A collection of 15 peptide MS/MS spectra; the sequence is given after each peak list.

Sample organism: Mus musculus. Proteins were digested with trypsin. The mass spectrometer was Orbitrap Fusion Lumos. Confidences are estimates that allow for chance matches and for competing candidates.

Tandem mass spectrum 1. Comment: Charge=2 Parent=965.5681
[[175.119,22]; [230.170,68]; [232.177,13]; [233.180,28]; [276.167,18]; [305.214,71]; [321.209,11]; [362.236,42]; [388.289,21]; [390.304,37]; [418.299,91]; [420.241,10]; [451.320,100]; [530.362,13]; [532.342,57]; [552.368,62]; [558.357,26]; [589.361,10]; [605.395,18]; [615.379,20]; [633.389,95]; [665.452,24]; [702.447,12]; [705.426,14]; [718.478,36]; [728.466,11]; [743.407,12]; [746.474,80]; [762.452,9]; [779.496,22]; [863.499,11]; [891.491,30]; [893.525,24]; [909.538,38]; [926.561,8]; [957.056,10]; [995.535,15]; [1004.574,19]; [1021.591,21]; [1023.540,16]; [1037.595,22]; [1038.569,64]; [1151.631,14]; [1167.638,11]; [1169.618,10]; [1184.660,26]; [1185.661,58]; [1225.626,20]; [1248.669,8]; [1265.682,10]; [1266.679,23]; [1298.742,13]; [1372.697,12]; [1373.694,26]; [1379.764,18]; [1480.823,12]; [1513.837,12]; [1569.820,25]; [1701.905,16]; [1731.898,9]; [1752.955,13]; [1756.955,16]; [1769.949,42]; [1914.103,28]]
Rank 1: [TMTpro]-LNTIYQNNLTK[TMTpro]
Estimated probability: 99%
Other candidates: none
Elemental formula: C74[13C]14H146N18[15N]4O25
Bond coverage: 10 of 10
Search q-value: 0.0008
Order not fixed by the main ion series: none
Matched peaks:
y1 451.320
y2 552.368
y3 665.452
y4 779.496
y6 1021.591
y7 1184.660
b1 418.299
b2 532.342
b3 633.389
b4 746.474
b5 909.538
b6 1037.595
b7 1151.631
b8 1265.682
y6-NH3 1004.574
y7-NH3 1167.638
b3-H2O 615.379
b4-H2O 728.466
a1 390.304
a3 605.395
a4 718.478
parent-NH3++ 957.056
cleaved tag 305.214

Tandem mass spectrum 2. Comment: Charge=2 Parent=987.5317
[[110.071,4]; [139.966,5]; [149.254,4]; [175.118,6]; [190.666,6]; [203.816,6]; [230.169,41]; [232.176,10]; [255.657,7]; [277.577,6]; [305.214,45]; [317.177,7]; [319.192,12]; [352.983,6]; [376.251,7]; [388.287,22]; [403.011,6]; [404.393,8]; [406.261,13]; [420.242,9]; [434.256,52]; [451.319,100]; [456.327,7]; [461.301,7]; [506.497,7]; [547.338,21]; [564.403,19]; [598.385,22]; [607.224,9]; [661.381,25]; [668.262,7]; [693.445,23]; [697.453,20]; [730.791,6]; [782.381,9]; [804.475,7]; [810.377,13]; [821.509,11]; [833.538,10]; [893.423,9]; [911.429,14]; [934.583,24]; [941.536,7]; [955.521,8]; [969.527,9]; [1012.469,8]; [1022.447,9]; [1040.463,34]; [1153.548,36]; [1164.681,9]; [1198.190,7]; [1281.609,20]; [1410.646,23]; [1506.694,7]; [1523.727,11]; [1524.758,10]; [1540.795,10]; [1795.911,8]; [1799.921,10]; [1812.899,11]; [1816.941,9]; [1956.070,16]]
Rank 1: [+304.2071]-ELNC[+45.9877]TELQELK[+304.2071]
Estimated probability: 90%
Other candidates: none
Matched peaks:
y1 451.319
y2 564.403
y3 693.445
y4 821.509
y5 934.583
y7 1164.681
y10 1540.795
b1 434.256
b2 547.338
b3 661.381
b4 810.377
b5 911.429
b6 1040.463
b7 1153.548
b8 1281.609
b9 1410.646
b10 1523.727
y4-NH3 804.475
b5-H2O 893.423
b6-H2O 1022.447
b10-NH3 1506.694
a1 406.261
a4 782.381
a6 1012.469
cleaved tag 305.214

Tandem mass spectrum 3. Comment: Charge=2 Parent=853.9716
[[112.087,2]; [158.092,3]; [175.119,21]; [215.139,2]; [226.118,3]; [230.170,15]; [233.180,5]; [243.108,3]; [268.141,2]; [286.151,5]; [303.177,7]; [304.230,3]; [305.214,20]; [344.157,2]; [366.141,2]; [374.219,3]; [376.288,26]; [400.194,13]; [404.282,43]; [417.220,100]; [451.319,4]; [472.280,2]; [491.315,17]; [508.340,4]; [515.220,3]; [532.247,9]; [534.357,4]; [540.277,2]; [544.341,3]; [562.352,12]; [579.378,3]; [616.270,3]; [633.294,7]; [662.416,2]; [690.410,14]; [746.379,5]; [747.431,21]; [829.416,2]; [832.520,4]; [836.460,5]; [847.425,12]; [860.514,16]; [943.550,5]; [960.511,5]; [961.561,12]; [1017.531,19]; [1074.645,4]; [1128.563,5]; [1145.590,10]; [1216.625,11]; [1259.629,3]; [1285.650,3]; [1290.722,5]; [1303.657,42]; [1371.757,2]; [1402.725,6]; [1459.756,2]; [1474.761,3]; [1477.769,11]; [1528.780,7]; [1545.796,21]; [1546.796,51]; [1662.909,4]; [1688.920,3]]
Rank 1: [TMTpro]-VSAQGITLTDNQR
Estimated probability: 99%
Other candidates: none
Elemental formula: C65[13C]7H124N20[15N]2O25
Bond coverage: 12 of 12
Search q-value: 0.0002
Order not fixed by the main ion series: none
Matched peaks:
y1 175.119
y2 303.177
y3 417.220
y4 532.247
y5 633.294
y6 746.379
y7 847.425
y8 960.511
y9 1017.531
y10 1145.590
y11 1216.625
y12 1303.657
b1 404.282
b2 491.315
b3 562.352
b4 690.410
b5 747.431
b6 860.514
b7 961.561
b8 1074.645
b10 1290.722
y1-NH3 158.092
y2-NH3 286.151
y3-NH3 400.194
y4-NH3 515.220
y5-NH3 616.270
y7-H2O 829.416
y10-NH3 1128.563
y12-H2O 1285.650
b3-H2O 544.341
b7-H2O 943.550
a1 376.288
a3 534.357
a4 662.416
a6 832.520
internal IT 215.139
internal NQ 243.108
internal SAQG 344.157
Imm-R-NH3 112.087
cleaved tag 305.214

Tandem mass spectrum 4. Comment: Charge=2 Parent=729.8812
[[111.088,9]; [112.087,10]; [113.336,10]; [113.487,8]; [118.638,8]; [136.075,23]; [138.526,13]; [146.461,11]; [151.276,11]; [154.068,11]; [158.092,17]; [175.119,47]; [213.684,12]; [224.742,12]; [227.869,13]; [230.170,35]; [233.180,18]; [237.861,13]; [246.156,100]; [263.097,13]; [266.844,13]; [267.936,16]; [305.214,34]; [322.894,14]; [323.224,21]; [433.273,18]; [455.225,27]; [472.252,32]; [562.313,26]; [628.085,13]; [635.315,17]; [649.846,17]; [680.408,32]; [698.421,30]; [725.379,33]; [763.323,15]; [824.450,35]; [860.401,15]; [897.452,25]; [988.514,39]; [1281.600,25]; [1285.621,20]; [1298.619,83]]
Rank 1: [TMTpro]-QEYVYPEAR
Estimated probability: 99%
Other candidates: none
Elemental formula: C60[13C]7H100N14[15N]2O20
Bond coverage: 7 of 8
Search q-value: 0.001
Order not fixed by the main ion series: P6-E7
Matched peaks:
y1 175.119
y2 246.156
y4 472.252
y5 635.315
y7 897.452
b1 433.273
b2 562.313
b3 725.379
b4 824.450
y1-NH3 158.092
y4-NH3 455.225
Imm-R-NH3 112.087
Imm-Y 136.075
cleaved tag 305.214

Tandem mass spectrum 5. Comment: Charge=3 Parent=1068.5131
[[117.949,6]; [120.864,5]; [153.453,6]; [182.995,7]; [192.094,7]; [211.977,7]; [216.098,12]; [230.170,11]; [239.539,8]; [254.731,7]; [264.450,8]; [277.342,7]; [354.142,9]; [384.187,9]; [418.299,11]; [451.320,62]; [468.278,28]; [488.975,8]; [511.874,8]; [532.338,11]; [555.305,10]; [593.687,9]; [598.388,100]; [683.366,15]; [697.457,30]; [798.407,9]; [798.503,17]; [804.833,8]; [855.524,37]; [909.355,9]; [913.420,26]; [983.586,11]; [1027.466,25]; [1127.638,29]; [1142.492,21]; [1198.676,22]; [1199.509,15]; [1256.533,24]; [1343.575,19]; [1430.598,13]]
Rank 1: [TMTpro]-YSQDDNDGGSSSSGASSVAGSQGTVFK[TMTpro]
Estimated probability: 99%
Other candidates: none
Elemental formula: C120[13C]14H209N33[15N]4O53
Bond coverage: 18 of 26
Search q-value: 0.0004
Order not fixed by the main ion series: S12-V18, G20-S21
Matched peaks:
y1 451.320
y2 598.388
y3 697.457
y4 798.503
y5 855.524
y6 983.586
y8 1127.638
y9 1198.676
b1 468.278
b2 555.305
b3 683.366
b5 913.420
b6 1027.466
b7 1142.492
b8 1199.509
b9 1256.533
b10 1343.575
b11 1430.598
internal SQ 216.098

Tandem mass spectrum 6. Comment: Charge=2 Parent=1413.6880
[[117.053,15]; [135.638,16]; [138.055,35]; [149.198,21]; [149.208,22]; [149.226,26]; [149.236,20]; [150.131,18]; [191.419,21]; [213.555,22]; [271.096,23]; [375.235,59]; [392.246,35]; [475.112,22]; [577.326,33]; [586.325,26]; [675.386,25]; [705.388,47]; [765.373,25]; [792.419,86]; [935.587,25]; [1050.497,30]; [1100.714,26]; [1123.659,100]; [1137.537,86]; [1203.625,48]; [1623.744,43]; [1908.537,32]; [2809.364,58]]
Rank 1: [TMTpro]-SANQSPQSVGGSGIDSGVESTSDSLR
Estimated probability: 90%
Other candidates: none
Elemental formula: C107[13C]7H189N33[15N]2O48
Bond coverage: 9 of 25
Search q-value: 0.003
Order not fixed by the main ion series: A2-N3, P6-V9, G10-D15, G17-E19, S20-D23, S24-R26
Matched peaks:
y3 375.235
y7 765.373
y10 1050.497
y11 1137.537
y17 1623.744
b1 392.246
b3 577.326
b4 705.388
b5 792.419
b9 1203.625

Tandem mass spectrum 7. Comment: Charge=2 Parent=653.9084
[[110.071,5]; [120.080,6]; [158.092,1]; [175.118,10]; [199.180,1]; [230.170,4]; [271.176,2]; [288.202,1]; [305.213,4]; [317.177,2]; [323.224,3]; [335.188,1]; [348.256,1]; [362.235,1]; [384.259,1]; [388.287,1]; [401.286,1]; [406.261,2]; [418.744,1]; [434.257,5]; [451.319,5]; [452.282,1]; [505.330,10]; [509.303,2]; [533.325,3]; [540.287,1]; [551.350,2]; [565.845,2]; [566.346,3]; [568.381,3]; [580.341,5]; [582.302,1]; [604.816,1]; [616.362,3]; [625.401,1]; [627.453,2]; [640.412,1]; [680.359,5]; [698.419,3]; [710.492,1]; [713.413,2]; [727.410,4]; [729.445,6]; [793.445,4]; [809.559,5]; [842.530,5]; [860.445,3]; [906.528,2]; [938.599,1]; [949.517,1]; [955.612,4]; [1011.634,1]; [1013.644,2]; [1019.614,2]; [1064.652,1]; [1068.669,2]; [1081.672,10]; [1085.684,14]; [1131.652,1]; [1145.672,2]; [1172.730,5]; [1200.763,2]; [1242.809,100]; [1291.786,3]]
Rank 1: [TMTpro]-EVM[Oxidation]LILIR
Estimated probability: 99%
Other candidates: none
Elemental formula: C53[13C]7H108N12[15N]2O15S
Bond coverage: 7 of 7
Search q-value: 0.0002
Order not fixed by the main ion series: none
Matched peaks:
y1 175.118
y2 288.202
y3 401.286
y5 627.453
b1 434.257
b2 533.325
b3 680.359
b4 793.445
b5 906.528
b6 1019.614
y1-NH3 158.092
y2-NH3 271.176
y3-NH3 384.259
y6-CH4SO 710.492
y7-CH4SO 809.559
b3-CH4SO 616.362
b4-CH4SO 729.445
b5-CH4SO 842.530
b6-CH4SO 955.612
a1 406.261
a2 505.330
cleaved tag 305.213

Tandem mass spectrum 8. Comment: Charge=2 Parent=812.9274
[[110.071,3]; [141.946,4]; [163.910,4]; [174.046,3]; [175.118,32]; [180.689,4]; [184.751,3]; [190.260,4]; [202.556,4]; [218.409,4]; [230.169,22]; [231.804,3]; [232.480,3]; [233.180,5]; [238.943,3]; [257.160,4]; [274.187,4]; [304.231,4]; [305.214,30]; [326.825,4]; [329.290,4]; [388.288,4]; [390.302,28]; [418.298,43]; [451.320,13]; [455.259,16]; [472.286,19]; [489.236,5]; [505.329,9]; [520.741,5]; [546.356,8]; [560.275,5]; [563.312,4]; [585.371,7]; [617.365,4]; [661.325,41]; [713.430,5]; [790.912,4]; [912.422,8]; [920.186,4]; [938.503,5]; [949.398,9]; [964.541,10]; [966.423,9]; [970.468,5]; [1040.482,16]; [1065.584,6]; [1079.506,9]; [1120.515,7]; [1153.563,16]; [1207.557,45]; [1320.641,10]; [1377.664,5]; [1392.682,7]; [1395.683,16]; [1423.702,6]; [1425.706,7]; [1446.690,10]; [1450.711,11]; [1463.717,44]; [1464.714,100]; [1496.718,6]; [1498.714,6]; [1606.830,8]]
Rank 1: [+304.2071]-ISC[+45.9877]SGNQLPTVR
Estimated probability: 90%
Other candidates: none
Matched peaks:
y1 175.118
y2 274.187
y4 472.286
y5 585.371
y6 713.430
y10 1120.515
y11 1207.557
b1 418.298
b2 505.329
b6 912.422
b7 1040.482
b8 1153.563
y2-NH3 257.160
y4-NH3 455.259
a1 390.302
cleaved tag 305.214

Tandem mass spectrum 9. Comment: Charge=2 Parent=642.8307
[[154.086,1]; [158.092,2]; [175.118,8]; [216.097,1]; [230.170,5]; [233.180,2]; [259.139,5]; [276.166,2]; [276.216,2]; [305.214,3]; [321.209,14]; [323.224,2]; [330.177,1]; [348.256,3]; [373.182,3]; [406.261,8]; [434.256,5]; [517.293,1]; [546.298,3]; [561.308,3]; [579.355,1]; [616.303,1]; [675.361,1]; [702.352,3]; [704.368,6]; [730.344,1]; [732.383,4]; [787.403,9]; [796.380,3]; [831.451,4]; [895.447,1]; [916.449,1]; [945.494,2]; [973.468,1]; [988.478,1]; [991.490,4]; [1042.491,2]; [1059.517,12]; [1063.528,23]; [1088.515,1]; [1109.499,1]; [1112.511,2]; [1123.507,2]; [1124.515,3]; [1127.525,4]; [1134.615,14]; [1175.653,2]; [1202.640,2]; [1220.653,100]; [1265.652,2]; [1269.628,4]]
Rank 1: [TMTpro]-EM[Oxidation]ASGVNTR
Estimated probability: 99%
Other candidates: none
Elemental formula: C45[13C]7H90N14[15N]2O19S
Bond coverage: 7 of 8
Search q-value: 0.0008
Order not fixed by the main ion series: A3-S4
Matched peaks:
y1 175.118
y2 276.166
y5 546.298
y7 704.368
b1 434.256
b5 796.380
b6 895.447
y1-NH3 158.092
y2-NH3 259.139
y3-NH3 373.182
y6-NH3 616.303
y8-CH4SO 787.403
b2-CH4SO 517.293
b4-CH4SO 675.361
b5-CH4SO 732.383
b6-CH4SO 831.451
b7-CH4SO 945.494
b7-H2O 991.490
a1 406.261
cleaved tag 305.214

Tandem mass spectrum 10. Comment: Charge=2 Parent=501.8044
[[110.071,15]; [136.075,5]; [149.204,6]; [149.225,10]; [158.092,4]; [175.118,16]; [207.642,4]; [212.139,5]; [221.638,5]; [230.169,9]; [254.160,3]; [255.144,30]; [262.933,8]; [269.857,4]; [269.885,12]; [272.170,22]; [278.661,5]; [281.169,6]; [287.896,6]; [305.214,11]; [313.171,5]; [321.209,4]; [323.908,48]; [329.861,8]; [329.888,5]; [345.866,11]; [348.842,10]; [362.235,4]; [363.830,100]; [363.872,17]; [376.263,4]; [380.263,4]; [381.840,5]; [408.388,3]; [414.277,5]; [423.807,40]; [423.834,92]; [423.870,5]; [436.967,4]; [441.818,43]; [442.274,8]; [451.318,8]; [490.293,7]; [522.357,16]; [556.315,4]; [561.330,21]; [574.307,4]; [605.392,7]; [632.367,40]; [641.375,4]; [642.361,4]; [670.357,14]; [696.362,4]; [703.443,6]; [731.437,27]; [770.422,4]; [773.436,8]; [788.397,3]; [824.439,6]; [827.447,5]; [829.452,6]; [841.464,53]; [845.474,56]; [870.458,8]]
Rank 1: [TMTpro]-GQAAVPR
Estimated probability: 98%
Other candidates: none
Elemental formula: C37[13C]7H76N12[15N]2O12
Bond coverage: 6 of 6
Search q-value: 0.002
Order not fixed by the main ion series: none
Matched peaks:
y1 175.118
y2 272.170
y4 442.274
y4++ 221.638
y6 641.375
b1 362.235
b2 490.293
b3 561.330
b4 632.367
b5 731.437
y1-NH3 158.092
y2-H2O 254.160
y2-NH3 255.144
a5 703.443
cleaved tag 305.214

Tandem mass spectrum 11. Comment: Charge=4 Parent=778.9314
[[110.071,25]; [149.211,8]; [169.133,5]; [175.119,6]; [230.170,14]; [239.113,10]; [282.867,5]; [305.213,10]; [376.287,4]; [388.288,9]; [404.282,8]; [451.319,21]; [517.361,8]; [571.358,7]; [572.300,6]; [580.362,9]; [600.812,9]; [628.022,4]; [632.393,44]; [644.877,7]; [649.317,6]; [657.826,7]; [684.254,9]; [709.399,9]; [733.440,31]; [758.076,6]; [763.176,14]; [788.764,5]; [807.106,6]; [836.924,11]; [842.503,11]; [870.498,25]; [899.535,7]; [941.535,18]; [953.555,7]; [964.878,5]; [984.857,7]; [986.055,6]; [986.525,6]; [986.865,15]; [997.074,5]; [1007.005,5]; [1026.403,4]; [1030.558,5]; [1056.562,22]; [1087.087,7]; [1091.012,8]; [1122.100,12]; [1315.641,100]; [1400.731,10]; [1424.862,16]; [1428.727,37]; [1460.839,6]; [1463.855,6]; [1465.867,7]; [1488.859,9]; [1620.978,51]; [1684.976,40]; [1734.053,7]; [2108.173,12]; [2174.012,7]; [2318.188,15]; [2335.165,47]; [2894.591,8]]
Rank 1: [TMTpro]-VLDTHADSGDLPVSLM[Oxidation]K[TMTpro]EEK[TMTpro]
Estimated probability: 99%
Other candidates: none
Elemental formula: C117[13C]21H229N27[15N]6O44S
Bond coverage: 17 of 19
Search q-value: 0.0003
Order not fixed by the main ion series: P12-V13, S14-L15
Matched peaks:
y1 451.319
y2 580.362
y3 709.399
y4++ 571.358
y5++ 644.877
y7 1488.859
y9 1684.976
y10++ 899.535
y15++ 1122.100
b1 404.282
b2 517.361
b3 632.393
b4 733.440
b5 870.498
b6 941.535
b7 1056.562
b8++ 572.300
b9++ 600.812
b10 1315.641
b11 1428.727
y7-CH4SO 1424.862
y9-CH4SO 1620.978
y10-CH4SO 1734.053
y14-CH4SO 2108.173
b10-H2O++ 649.317
a1 376.287
a5 842.503
a11 1400.731
internal TH 239.113
Imm-H 110.071
cleaved tag 305.213

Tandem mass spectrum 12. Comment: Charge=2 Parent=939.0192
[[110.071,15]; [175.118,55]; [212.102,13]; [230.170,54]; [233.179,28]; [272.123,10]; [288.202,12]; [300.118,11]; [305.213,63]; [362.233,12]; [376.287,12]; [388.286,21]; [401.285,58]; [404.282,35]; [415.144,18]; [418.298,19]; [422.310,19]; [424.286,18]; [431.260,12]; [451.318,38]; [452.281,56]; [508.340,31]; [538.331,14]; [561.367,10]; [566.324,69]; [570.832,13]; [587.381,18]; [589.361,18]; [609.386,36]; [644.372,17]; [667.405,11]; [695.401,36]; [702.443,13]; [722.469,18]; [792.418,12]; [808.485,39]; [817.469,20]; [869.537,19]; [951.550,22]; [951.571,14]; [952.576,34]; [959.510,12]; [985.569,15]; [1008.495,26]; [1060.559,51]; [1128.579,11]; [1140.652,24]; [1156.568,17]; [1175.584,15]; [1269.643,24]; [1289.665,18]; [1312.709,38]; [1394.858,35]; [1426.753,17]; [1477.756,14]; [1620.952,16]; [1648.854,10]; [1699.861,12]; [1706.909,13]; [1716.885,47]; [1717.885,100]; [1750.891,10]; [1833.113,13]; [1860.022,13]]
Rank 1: [TMTpro]-GNLLDTSVEQDLIR
Estimated probability: 99%
Other candidates: none
Elemental formula: C74[13C]7H138N20[15N]2O28
Bond coverage: 9 of 13
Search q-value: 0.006
Order not fixed by the main ion series: N2-L3, S7-E9, Q10-D11
Matched peaks:
y1 175.118
y2 288.202
y3 401.285
y5 644.372
y8 959.510
y9 1060.559
y10 1175.584
b1 362.233
b3 589.361
b4 702.443
b5 817.469
a3 561.367
cleaved tag 305.213

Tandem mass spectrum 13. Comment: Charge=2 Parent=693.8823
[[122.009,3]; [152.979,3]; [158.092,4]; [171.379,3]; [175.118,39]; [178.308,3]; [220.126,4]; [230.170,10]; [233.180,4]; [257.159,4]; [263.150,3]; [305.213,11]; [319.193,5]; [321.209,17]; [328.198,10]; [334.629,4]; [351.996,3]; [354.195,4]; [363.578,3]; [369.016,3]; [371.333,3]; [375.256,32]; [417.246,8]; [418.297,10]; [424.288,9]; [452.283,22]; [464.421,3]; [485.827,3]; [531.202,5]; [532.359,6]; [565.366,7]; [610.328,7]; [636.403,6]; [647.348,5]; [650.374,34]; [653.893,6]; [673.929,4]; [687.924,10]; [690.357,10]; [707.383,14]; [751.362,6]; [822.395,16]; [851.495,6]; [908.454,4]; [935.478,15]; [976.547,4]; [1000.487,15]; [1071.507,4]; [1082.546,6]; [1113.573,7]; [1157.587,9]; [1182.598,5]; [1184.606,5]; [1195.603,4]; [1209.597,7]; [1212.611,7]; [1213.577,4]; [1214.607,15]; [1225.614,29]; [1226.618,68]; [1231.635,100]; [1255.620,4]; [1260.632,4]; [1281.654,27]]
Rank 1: [+304.2071]-FIAGTGC[+45.9877]LVR
Estimated probability: 90%
Other candidates: none
Matched peaks:
y1 175.118
y7 751.362
y8 822.395
y9 935.478
b1 452.283
b2 565.366
b3 636.403
b6 851.495
b7 1000.487
b8 1113.573
y1-NH3 158.092
y2-NH3 257.159
a1 424.288
cleaved tag 305.213

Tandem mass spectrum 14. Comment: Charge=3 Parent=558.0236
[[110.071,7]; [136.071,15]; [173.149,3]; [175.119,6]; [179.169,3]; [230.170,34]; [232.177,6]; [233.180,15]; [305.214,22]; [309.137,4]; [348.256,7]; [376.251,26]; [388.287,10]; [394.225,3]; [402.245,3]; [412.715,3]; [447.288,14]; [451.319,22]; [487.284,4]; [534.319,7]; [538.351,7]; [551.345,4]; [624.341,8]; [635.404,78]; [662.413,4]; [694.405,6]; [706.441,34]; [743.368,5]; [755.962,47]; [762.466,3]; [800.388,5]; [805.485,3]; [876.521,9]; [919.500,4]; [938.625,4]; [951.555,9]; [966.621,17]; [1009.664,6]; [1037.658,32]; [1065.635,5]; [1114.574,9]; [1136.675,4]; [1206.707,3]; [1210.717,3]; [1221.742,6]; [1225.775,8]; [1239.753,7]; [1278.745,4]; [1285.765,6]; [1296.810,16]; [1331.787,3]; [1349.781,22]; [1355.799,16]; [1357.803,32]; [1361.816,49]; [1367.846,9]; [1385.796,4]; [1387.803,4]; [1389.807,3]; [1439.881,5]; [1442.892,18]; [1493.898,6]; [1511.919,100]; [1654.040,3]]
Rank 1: [TMTpro]-AASK[TMTpro]APSK[TMTpro]
Estimated probability: 99%
Other candidates: none
Elemental formula: C56[13C]21H133N13[15N]6O20
Bond coverage: 7 of 7
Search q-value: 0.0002
Order not fixed by the main ion series: none
Matched peaks:
y1 451.319
y2 538.351
y3 635.404
y4 706.441
y6 1225.775
y7 1296.810
b1 376.251
b2 447.288
b3 534.319
b4 966.621
b5 1037.658
b7 1221.742
a1 348.256
a4 938.625
a5 1009.664
internal ASK[TMTpro]A 662.413
cleaved tag 305.214

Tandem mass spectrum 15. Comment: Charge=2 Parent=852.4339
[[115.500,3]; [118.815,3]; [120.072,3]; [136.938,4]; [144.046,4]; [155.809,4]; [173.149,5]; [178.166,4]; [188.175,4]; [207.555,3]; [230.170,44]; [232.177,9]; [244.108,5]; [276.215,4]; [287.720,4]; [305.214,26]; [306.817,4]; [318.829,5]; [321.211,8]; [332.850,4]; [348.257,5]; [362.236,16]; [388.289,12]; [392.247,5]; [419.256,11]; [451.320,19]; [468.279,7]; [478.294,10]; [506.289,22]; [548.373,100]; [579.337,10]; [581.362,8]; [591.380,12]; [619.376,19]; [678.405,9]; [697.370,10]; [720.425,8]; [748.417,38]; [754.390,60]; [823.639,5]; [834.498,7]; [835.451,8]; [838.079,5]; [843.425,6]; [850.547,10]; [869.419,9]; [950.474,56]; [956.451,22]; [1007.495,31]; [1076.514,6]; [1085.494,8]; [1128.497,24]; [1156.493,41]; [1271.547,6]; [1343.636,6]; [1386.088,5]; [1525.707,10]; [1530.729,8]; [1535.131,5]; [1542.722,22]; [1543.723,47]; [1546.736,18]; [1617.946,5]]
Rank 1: [+304.2071]-GGSLESDGC[+45.9877]PK[+304.2071]
Estimated probability: 90%
Other candidates: none
Matched peaks:
y1 451.320
y2 548.373
y3 697.370
y4 754.390
y5 869.419
y6 956.451
y7 1085.494
b1 362.236
b2 419.256
b3 506.289
b4 619.376
b5 748.417
b6 835.451
b7 950.474
b8 1007.495
b9 1156.493
a3 478.294
a4 591.380
a5 720.425
a9 1128.497
parent-H2O++ 843.425
cleaved tag 305.214